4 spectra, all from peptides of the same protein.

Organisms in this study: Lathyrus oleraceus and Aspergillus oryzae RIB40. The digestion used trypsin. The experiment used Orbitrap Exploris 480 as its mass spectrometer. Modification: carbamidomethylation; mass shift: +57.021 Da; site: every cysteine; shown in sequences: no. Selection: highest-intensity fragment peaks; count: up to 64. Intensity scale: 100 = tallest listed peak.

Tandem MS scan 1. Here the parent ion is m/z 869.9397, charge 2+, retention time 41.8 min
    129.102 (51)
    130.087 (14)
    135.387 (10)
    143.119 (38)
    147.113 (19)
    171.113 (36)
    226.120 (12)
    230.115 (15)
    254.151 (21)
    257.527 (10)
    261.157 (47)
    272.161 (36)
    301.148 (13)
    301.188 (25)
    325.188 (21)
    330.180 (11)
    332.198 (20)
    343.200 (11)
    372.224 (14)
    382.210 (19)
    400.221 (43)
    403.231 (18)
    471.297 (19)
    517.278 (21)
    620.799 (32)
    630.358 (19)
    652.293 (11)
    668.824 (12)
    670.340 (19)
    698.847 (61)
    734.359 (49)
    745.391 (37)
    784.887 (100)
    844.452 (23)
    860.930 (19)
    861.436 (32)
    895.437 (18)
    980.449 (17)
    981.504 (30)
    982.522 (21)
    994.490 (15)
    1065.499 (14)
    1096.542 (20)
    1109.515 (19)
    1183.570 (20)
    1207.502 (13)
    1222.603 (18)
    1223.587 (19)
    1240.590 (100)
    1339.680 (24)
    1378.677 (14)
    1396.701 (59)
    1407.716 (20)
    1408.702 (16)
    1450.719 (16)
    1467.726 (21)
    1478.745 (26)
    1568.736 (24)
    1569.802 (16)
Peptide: AVTAGVGSDHVDLNAANK
Posterior probability: 99%
Alternatives: none
Peak annotations: 129.102 [y1-H2O] | 130.087 [y1-NH3] | 143.119 [a2] | 147.113 [y1] | 171.113 [b2] | 230.115 [TAG internal] | 254.151 [b3-H2O] | 261.157 [y2] | 272.161 [b3] | 325.188 [b4-H2O] | 332.198 [y3] | 343.200 [b4] | 372.224 [a5] | 382.210 [b5-H2O] | 400.221 [b5] | 403.231 [y4] | 517.278 [y5] | 620.799 [y12 2+] | 630.358 [y6] | 668.824 [b14 2+] | 670.340 [y13 2+] | 698.847 [y14 2+] | 734.359 [y15 2+] | 745.391 [y7] | 784.887 [y16 2+] | 844.452 [y8] | 860.930 [precursor-H2O 2+] | 861.436 [precursor-NH3 2+] | 895.437 [b10] | 981.504 [y9] | 994.490 [b11] | 1096.542 [y10] | 1109.515 [b12] | 1183.570 [y11] | 1222.603 [b13] | 1223.587 [y12-NH3] | 1240.590 [y12] | 1339.680 [y13] | 1378.677 [y14-H2O] | 1396.701 [y14] | 1450.719 [y15-NH3] | 1467.726 [y15] | 1478.745 [b16] | 1568.736 [y16]

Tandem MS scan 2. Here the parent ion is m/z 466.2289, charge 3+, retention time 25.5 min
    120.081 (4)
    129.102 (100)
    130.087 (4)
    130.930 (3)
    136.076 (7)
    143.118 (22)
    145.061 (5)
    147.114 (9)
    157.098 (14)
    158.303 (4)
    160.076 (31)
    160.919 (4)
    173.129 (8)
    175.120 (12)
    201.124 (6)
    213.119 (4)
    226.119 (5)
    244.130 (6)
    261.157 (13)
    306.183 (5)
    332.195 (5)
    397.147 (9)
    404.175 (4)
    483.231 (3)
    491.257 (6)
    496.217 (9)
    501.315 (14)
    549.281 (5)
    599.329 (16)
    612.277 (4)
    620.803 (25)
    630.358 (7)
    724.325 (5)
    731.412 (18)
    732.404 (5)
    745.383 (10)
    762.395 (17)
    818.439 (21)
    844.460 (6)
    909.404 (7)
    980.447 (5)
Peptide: GVGSDHVDLNAANK
Posterior probability: 99%
Alternatives: none
Peak annotations: 129.102 [a2] | 130.087 [y1-NH3] | 145.061 [GS internal] | 147.114 [y1] | 157.098 [b2] | 244.130 [y2-NH3] | 261.157 [y2] | 332.195 [y3] | 397.147 [GSDH internal] | 491.257 [y9 2+] | 612.277 [y12-NH3 2+] | 620.803 [y12 2+] | 630.358 [y6] | 745.383 [y7] | 844.460 [y8]

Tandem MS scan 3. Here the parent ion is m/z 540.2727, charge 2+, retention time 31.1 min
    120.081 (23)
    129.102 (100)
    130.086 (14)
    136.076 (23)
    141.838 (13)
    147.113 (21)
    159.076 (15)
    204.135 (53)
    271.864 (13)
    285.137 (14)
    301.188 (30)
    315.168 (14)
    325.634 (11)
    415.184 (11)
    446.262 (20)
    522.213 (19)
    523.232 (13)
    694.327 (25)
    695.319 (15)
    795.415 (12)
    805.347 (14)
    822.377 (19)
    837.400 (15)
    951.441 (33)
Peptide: KNEFDLEGK
Posterior probability: 99%
Alternatives: none
Peak annotations: 120.081 [Imm-F] | 129.102 [y1-H2O] | 130.086 [y1-NH3] | 147.113 [y1] | 204.135 [y2] | 315.168 [y3-H2O] | 415.184 [DLEG internal] | 446.262 [y4] | 837.400 [y7] | 951.441 [y8]

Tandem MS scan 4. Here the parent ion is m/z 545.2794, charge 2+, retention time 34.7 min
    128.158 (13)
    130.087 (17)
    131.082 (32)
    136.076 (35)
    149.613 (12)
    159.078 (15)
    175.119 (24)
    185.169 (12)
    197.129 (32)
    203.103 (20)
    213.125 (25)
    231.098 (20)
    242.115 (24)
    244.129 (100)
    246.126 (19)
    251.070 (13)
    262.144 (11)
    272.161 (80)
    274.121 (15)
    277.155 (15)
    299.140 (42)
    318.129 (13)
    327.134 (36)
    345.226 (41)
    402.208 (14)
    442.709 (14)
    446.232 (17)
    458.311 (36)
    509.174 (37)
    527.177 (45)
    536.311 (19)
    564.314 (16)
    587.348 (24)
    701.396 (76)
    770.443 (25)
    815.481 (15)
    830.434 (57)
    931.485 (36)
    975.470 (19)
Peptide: GTTENELGLR
Posterior probability: 99%
Alternatives: none
Peak annotations: 131.082 [a2] | 159.078 [b2] | 175.119 [y1] | 242.115 [b3-H2O] | 345.226 [y3] | 458.311 [y4] | 587.348 [y5] | 701.396 [y6] | 830.434 [y7] | 931.485 [y8]

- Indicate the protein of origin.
  Formate dehydrogenase (AO090701000046, Q2U9F8, Aspergillus oryzae).

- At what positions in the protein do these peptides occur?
  GTTENELGLR (18-27), AVTAGVGSDHVDLNAANK (84-101), GVGSDHVDLNAANK (88-101), KNEFDLEGK (153-161).

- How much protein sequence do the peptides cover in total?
  37 of 360 residues (10%).